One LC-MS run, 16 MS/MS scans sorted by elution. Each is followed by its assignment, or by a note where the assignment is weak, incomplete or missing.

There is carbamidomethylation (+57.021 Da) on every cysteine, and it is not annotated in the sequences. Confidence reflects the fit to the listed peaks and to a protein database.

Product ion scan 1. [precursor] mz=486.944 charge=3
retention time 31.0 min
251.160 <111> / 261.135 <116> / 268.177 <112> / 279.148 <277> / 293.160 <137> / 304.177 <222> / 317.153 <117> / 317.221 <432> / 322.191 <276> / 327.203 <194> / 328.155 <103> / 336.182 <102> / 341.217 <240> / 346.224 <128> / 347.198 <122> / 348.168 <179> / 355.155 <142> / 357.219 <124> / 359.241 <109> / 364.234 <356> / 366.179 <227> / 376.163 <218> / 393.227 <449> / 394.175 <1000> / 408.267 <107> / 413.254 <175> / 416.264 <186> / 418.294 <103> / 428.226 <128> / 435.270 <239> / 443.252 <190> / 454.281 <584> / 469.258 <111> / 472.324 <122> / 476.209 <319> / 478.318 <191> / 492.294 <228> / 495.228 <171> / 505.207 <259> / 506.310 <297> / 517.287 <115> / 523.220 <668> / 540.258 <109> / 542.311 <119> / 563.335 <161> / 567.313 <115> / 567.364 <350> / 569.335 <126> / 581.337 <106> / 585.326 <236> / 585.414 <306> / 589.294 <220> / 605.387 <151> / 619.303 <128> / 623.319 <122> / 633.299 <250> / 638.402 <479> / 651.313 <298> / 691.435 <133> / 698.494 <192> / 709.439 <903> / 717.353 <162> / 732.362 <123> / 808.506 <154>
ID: (fo)-HLDEKVAALHLGK, 0.85
Intensity explained: 52%
Annotated peaks:
394.175  b3
709.439  y7
523.220  b4
454.281  y4
638.402  y6
393.227  internal AALH
317.221  y3
364.234  internal LHL
567.364  y5
651.313  b5
279.148  b2
322.191  internal ALH
505.207  b4-H2O
633.299  b5-H2O
366.179  a3
376.163  b3-H2O
808.506  y8
623.319  a5
317.153  b5-H2O 2+
261.135  b2-H2O

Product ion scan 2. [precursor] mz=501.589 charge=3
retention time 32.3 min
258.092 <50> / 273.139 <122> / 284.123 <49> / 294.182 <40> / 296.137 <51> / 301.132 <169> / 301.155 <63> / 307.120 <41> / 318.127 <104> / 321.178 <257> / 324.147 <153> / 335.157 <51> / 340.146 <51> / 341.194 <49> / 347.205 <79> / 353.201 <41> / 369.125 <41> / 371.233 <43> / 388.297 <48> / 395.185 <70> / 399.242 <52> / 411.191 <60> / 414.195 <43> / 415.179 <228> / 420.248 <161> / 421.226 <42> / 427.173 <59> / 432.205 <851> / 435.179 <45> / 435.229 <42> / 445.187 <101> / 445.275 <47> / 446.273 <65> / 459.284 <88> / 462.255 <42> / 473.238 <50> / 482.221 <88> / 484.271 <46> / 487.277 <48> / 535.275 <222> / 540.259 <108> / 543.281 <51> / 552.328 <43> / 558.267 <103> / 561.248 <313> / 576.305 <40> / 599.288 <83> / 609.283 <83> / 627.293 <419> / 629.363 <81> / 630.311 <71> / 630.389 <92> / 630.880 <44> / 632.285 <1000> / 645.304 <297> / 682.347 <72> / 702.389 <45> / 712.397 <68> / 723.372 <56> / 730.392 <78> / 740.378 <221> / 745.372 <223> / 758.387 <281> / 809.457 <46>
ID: HYGSISLIAEPCR, 0.99
Intensity explained: 61%
Annotated peaks:
632.285  y5
432.205  y3
627.293  b6-H2O
561.248  y4
645.304  b6
758.387  b7
415.179  y3-NH3
745.372  y6
740.378  b7-H2O
301.132  b2
273.139  a2
540.259  b5-H2O
318.127  y2-NH3
558.267  b5
445.187  b4
730.392  a7
427.173  b4-H2O
340.146  b3-H2O
258.092  internal PC
414.195  y3-H2O

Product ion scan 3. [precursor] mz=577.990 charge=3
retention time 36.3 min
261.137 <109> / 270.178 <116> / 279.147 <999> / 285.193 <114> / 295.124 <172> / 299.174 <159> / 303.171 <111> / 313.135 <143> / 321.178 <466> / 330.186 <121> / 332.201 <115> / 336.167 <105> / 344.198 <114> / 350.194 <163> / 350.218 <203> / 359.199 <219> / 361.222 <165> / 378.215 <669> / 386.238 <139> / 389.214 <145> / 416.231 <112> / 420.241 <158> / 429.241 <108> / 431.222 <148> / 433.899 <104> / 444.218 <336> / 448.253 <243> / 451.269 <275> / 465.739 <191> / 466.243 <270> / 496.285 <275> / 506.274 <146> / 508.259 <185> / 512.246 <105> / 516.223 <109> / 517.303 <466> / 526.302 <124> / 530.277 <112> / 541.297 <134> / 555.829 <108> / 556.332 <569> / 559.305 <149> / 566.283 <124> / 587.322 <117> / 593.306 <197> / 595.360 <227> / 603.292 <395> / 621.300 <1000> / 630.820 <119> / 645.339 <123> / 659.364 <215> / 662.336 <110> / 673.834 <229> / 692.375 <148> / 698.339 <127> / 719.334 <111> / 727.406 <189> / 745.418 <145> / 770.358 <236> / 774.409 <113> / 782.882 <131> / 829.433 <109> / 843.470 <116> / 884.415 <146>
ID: (fo)-HIVQDLRPEVPVSSK, 0.85
Intensity explained: 42%
Annotated peaks:
621.300  b5
279.147  b2
378.215  b3
556.332  y10 2+
321.178  y3
517.303  y5
603.292  b5-H2O
350.218  a3
593.306  a5
727.406  y13 2+
506.274  b4
745.418  y7
303.171  y3-H2O
261.137  b2-H2O

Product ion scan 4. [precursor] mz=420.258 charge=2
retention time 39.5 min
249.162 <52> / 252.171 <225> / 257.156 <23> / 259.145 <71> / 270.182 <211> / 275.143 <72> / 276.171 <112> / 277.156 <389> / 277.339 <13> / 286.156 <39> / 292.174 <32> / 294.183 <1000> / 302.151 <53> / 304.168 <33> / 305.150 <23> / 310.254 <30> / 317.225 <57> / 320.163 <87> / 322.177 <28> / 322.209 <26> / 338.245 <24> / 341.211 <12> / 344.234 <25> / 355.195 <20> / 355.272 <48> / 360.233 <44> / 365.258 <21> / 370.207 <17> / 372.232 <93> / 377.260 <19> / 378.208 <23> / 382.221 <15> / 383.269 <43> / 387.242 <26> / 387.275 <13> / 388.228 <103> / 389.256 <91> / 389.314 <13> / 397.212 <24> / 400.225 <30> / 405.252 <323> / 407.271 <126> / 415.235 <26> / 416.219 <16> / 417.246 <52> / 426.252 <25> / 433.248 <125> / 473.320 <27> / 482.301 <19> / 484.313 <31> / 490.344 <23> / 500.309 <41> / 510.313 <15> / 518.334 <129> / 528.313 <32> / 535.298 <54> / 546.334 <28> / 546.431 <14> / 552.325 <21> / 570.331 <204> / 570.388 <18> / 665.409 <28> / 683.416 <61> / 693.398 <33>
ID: YLVGLFK, 0.75
Annotated peaks:
294.183  y2
277.156  b2
405.252  a4
270.182  internal LVG
518.334  a5
407.271  y3
433.248  b4
276.171  y2-H2O
389.256  y3-H2O
259.145  b2-H2O
249.162  a2
383.269  internal LVGL
693.398  b6
546.334  b5
665.409  a6
415.235  b4-H2O

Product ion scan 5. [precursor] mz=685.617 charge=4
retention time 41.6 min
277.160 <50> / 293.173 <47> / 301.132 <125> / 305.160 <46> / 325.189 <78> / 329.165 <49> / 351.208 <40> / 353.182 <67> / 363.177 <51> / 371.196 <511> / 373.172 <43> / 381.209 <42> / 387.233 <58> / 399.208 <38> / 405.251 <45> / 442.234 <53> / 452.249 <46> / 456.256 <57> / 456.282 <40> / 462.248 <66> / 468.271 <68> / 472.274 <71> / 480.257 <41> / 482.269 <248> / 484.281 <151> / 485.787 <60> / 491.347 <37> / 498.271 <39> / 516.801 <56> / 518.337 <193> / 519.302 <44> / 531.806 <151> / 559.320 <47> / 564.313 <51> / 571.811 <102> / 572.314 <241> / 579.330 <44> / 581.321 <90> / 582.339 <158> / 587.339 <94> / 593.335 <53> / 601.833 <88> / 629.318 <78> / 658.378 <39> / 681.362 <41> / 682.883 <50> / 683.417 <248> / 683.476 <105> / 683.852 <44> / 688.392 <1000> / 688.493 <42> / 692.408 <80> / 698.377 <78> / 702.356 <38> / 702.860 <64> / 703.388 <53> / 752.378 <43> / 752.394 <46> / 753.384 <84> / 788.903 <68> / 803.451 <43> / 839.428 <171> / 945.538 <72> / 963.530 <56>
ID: LEQIVDKHVTATFN(deam)GDRGVAPALMR, 0.95
Intensity explained: 36%
Annotated peaks:
371.196  b3
482.269  b8 2+
839.428  y16 2+
531.806  b9 2+
484.281  b4
571.811  y11 2+
587.339  y5
753.384  y14 2+
325.189  internal GVAP
698.377  b6
472.274  y4-H2O
788.903  y15 2+
353.182  b3-H2O
702.860  y13 2+
485.787  y9 2+
963.530  b8
480.257  internal VDKH
681.362  y19 3+
456.282  a4
658.378  y6

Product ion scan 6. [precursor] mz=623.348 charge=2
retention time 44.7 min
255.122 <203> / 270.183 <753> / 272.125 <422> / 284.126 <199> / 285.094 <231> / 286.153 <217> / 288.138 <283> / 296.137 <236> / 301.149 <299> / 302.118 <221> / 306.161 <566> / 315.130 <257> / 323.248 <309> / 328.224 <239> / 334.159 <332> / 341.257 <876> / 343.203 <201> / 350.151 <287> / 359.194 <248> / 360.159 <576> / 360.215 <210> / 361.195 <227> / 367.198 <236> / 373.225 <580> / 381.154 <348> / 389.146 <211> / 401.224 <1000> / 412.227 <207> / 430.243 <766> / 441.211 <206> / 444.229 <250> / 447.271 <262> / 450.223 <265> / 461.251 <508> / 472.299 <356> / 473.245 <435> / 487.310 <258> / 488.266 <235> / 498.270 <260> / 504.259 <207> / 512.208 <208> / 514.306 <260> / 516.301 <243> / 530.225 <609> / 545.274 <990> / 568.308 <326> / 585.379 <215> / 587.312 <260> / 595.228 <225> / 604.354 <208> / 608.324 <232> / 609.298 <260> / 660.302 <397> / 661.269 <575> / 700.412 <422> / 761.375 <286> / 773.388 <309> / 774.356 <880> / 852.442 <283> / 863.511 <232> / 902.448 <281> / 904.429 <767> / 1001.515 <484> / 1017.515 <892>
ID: VKIMLDWDPK via the M+1 peak, 0.99
Intensity explained: 33%
Annotated peaks:
545.274  y4
1017.515  y8
341.257  b3
904.429  y7
530.225  internal LDWD
360.159  internal MLD
1001.515  b8
473.245  internal IMLD
700.412  b6
660.302  y5
472.299  b4
323.248  b3-H2O
773.388  y6
359.194  y3
585.379  b5

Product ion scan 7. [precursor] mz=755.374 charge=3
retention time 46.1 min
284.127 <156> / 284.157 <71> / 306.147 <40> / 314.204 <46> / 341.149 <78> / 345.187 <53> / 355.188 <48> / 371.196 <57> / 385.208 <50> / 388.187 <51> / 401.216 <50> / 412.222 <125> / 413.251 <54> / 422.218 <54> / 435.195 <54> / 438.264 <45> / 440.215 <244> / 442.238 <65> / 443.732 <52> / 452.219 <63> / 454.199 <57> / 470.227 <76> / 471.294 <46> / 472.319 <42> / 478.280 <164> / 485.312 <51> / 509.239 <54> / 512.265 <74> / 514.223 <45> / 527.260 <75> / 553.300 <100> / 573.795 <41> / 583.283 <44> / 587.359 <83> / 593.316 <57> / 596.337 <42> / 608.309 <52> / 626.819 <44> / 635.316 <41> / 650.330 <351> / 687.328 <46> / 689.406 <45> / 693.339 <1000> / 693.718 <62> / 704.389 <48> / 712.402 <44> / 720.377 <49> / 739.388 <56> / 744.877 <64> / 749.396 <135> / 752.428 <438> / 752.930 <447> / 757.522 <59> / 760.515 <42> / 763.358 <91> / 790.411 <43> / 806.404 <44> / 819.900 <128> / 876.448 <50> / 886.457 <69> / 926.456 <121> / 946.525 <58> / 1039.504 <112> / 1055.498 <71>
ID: SVPEGGVICNVEHHVGDRGVF, 0.99
Intensity explained: 49%
Annotated peaks:
693.339  y19 3+
650.330  y6
440.215  internal PEGGV
478.280  y4
284.127  internal PEG
749.396  y7
819.900  y14 2+
926.456  y17 2+
1039.504  y19 2+
553.300  internal PEGGVI
763.358  y13 2+
341.149  internal PEGG
470.227  b5
512.265  y9 2+
886.457  y8
452.219  b5-H2O
509.239  b6-H2O
608.309  b7-H2O
443.732  y8 2+

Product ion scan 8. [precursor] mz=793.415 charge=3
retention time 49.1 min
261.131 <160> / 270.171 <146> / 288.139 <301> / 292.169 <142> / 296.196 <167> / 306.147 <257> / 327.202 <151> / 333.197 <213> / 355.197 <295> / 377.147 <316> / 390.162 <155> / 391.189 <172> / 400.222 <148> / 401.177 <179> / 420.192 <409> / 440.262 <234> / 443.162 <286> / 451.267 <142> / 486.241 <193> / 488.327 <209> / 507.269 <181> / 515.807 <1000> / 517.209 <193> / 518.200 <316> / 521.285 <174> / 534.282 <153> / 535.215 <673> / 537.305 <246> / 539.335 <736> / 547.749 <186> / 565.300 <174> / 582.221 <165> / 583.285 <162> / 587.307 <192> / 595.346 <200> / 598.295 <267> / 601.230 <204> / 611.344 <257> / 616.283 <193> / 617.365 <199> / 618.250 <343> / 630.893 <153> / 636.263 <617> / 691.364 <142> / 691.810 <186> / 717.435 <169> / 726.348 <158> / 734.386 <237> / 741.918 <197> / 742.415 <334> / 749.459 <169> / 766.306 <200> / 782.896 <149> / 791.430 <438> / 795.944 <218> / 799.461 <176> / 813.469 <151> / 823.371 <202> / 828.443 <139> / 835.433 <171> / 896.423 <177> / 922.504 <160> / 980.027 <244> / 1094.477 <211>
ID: ASFNDTFIHVTDLSGRETLVR, 0.90
Intensity explained: 42%
Annotated peaks:
515.807  y9 2+
535.215  b5
636.263  b6
420.192  b4
618.250  b6-H2O
742.415  y13 2+ M+1
377.147  internal FND
518.200  b5-NH3
288.139  b3-H2O
306.147  b3
980.027  y17 2+
488.327  y4
766.306  b7-NH3
617.365  y5
741.918  y13 2+
517.209  b5-H2O
896.423  b8
922.504  y16 2+
813.469  y7-NH3
451.267  internal IHVT

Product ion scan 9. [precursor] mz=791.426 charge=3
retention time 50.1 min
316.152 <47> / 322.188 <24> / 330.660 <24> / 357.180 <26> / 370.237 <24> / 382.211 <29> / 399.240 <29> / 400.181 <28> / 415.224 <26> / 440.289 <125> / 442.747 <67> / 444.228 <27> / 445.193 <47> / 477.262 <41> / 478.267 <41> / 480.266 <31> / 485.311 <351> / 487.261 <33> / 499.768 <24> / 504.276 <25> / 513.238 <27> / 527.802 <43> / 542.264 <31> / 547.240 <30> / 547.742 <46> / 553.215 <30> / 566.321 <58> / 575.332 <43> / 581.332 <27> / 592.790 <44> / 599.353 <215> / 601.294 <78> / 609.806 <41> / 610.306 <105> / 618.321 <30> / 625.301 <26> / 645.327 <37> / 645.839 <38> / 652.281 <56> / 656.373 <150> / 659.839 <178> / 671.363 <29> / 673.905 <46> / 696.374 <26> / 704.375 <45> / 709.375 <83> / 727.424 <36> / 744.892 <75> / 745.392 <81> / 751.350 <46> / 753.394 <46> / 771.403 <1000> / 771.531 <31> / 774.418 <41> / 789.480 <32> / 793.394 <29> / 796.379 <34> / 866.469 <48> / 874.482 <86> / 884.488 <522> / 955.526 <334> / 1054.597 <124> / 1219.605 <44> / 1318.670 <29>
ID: FGTRLEGIESEVVALN(deam)GNPQLK, 0.99
Intensity explained: 73%
Annotated peaks:
771.403  y7
884.488  y8
485.311  y4
955.526  y9
599.353  y5
659.839  b12 2+
656.373  y6
1054.597  y10
610.306  b11 2+
874.482  b8
709.375  b13 2+
745.392  b14 2+ M+1
601.294  b11-H2O 2+
744.892  b14 2+
442.747  y8 2+
316.152  internal SEV
445.193  internal ESEV
704.375  b6
1219.605  b11
527.802  y10 2+
575.332  b5
478.267  y9 2+
399.240  internal RLE
1318.670  b12
357.180  internal ALN(deam)G
415.224  internal SEVV

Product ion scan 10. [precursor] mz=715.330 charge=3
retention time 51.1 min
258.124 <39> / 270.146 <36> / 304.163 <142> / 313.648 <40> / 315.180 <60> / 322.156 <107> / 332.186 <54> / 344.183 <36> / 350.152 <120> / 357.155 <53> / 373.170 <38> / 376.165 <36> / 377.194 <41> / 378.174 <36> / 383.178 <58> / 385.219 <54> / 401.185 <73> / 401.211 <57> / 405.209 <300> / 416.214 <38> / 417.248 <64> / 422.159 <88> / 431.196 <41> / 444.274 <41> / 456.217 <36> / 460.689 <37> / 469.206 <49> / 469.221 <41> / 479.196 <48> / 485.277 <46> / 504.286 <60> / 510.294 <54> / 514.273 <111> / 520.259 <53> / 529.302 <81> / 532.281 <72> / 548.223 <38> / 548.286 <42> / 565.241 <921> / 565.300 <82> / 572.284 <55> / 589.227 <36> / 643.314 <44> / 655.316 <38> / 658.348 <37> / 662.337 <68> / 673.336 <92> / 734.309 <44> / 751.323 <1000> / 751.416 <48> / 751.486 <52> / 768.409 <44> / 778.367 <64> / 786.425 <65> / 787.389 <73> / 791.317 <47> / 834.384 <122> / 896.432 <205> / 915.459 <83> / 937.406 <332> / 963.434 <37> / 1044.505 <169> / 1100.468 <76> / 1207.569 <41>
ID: AWKGETLEEYWWCTER, 0.99
Intensity explained: 64%
Annotated peaks:
751.323  y5
565.241  y4
937.406  y6
405.209  y3
1044.505  b9
304.163  y2
350.152  internal YW
322.156  internal YW-CO
673.336  b6
422.159  internal EEY
915.459  b8
1100.468  y7
786.425  b7
572.284  b5
469.206  y6 2+
479.196  internal EYW
768.409  b7-H2O
1207.569  b10
258.124  b2
373.170  internal WW
416.214  internal KGET
548.223  y4-NH3
655.316  b6-H2O
460.689  y6-NH3 2+
344.183  internal ETL
376.165  y5 2+

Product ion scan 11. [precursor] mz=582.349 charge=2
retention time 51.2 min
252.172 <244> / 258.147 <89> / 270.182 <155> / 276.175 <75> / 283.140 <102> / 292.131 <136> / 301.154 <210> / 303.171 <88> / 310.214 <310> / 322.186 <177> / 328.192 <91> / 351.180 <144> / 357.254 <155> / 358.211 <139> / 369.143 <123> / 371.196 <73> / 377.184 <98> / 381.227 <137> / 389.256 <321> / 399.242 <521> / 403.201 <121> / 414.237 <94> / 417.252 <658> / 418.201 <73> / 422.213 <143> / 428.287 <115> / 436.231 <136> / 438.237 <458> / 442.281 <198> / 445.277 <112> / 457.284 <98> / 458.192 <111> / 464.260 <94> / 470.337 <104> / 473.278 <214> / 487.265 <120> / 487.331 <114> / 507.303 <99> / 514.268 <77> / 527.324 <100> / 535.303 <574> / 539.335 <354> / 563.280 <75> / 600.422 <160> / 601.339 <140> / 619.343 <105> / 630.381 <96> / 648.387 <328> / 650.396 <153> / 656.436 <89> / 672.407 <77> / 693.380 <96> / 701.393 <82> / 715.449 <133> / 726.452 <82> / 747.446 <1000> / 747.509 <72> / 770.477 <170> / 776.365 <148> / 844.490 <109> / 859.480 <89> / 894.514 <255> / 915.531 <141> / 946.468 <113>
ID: (fo)-IKFPLVYQK, 0.85
Intensity explained: 42%
Annotated peaks:
747.446  y6
417.252  b3
399.242  b3-H2O
438.237  y3
389.256  a3
310.214  internal PLV
894.514  y7
252.172  b2-H2O
473.278  internal PLVY
270.182  b2
650.396  y5
601.339  internal PLVYQ
457.284  internal FPLV
258.147  y2-NH3
726.452  b6

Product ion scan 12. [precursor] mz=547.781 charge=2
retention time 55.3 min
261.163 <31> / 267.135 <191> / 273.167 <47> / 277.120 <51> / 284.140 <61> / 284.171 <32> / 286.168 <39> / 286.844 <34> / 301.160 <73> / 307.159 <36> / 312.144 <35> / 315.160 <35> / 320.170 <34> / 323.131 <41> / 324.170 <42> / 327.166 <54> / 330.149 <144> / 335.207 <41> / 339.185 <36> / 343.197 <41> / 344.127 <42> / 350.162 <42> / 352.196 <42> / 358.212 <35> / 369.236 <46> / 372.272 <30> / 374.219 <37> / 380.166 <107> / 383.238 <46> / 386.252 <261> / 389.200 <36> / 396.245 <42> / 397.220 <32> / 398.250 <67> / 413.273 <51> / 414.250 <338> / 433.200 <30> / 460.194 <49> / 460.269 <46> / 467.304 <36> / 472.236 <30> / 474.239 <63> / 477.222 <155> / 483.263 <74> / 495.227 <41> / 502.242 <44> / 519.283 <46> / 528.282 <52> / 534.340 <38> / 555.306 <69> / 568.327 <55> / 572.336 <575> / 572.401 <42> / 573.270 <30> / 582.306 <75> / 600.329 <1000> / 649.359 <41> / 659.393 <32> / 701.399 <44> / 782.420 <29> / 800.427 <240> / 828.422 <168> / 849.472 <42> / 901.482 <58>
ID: RGSIWPMTF, 0.90
Intensity explained: 63%
Annotated peaks:
600.329  b5
572.336  a5
414.250  b4
386.252  a4
800.427  a7
267.135  y2
828.422  b7
477.222  y4-H2O
330.149  internal PMT
380.166  y3-H2O
582.306  b5-H2O
301.160  b3
284.140  b3-NH3
273.167  a3
495.227  y4
397.220  b4-NH3

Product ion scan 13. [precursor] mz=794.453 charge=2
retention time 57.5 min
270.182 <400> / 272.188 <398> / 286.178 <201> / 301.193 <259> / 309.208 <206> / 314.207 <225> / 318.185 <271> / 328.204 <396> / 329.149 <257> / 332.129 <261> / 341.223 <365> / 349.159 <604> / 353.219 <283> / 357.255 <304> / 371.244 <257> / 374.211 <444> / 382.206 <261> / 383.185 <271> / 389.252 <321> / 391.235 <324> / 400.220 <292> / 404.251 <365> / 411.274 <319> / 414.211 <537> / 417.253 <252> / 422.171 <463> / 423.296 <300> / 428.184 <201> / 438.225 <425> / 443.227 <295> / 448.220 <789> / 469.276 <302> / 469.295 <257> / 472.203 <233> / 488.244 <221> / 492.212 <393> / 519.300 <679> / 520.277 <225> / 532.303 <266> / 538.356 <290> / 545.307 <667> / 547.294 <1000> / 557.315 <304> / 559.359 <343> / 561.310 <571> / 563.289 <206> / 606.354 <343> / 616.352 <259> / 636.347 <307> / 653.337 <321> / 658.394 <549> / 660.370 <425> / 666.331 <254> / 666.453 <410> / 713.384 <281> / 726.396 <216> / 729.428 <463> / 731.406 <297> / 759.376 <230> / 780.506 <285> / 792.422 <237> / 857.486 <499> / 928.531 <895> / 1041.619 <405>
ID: VVSNFIAQAIRGEAL, 0.99
Intensity explained: 31%
Annotated peaks:
547.294  b5
928.531  y9
448.220  internal VSNF
545.307  y5
658.394  y6
414.211  internal RGEA
857.486  y8
729.428  y7
660.370  b6
1041.619  y10
731.406  b7
400.220  b4
382.206  b4-H2O
286.178  b3

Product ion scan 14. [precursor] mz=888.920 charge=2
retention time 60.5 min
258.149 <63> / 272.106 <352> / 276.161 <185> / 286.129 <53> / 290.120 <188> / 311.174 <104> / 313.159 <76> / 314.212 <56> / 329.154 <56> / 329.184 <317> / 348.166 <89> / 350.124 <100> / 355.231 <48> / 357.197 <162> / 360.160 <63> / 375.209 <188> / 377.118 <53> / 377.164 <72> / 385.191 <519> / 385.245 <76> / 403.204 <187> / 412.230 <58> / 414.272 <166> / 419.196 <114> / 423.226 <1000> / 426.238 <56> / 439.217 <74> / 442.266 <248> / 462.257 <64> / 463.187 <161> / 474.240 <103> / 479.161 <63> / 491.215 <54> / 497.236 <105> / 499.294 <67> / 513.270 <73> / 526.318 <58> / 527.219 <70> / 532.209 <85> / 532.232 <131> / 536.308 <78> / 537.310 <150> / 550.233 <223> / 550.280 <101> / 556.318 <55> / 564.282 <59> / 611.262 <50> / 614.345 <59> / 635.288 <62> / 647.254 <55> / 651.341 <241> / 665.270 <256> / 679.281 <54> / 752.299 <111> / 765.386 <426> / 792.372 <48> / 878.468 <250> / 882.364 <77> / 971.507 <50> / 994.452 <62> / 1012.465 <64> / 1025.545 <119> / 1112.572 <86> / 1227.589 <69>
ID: AMSIM(ox)N(deam)SFINDIFEK, 0.99
Intensity explained: 59%
Annotated peaks:
423.226  y3
385.191  b4-H2O
765.386  y6
272.106  b3-H2O
665.270  b6
878.468  y7
651.341  y5
550.233  b5
290.120  b3
375.209  a4
403.204  b4
276.161  y2
463.187  internal SIM(ox)N(deam)
532.232  b5-H2O
1025.545  y8
752.299  b7
1112.572  y9
536.308  y4
513.270  y8 2+
1227.589  y10
1012.465  b9
258.149  y2-H2O
994.452  b9-H2O
647.254  b6-H2O

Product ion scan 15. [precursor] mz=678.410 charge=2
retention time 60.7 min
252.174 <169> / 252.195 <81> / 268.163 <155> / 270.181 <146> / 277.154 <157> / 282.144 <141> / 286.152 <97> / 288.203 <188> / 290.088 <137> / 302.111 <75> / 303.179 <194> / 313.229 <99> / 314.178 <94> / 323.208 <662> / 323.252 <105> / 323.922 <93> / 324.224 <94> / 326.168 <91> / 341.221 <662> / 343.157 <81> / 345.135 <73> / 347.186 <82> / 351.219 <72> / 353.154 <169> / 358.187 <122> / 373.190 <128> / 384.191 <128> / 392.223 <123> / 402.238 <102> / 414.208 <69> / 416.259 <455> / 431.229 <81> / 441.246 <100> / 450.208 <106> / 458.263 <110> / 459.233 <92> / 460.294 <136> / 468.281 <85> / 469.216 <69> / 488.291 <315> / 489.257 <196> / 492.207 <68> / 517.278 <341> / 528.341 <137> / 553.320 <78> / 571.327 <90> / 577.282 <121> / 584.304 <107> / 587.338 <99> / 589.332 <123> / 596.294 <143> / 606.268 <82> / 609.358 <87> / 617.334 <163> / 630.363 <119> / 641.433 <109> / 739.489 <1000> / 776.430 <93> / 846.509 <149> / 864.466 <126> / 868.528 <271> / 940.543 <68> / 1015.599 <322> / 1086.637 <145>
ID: (fo)-LKAFEPILLAGR, 0.85
Intensity explained: 47%
Annotated peaks:
739.489  y7
323.208  b3-H2O
341.221  b3
416.259  y4
1015.599  y9
488.291  b4
868.528  y8
303.179  y3
252.174  b2-H2O
617.334  b5
270.181  b2
1086.637  y10
460.294  a4
313.229  a3
286.152  y3-NH3
940.543  b8

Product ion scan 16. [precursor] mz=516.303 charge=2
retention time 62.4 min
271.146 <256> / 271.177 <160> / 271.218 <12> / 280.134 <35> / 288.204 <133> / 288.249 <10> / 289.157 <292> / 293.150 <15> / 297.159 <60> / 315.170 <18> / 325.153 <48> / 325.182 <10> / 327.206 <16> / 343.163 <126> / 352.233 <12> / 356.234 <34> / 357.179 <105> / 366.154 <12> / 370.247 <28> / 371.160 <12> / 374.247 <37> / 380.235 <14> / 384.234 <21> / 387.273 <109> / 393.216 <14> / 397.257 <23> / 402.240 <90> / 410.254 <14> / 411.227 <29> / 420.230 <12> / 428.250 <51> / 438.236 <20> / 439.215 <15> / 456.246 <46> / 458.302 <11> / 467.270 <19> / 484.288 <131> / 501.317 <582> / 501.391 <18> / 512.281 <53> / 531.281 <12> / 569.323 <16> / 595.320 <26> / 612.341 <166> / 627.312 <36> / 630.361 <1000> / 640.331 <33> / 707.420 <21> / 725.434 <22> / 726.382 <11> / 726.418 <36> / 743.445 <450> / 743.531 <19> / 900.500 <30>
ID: (fo)-IFLENVIR, 0.80
Annotated peaks:
630.361  y5
501.317  y4
743.445  y6
289.157  b2
271.146  b2-H2O
271.177  y2-NH3
288.204  y2
484.288  y4-NH3
343.163  internal ENV
387.273  y3
357.179  internal LEN
402.240  b3
325.153  internal ENV-H2O
456.246  internal LENV
374.247  a3
627.312  b5-H2O
726.418  y6-NH3
370.247  y3-NH3
725.434  y6-H2O
384.234  b3-H2O
327.206  internal NVI
531.281  b4
726.382  b6-H2O

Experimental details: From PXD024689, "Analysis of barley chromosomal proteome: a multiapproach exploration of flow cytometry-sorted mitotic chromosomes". Source organism: Hordeum vulgare. Experimental condition: strain: Morex. Enzyme used for proteolysis: trypsin. Acquired on maXis.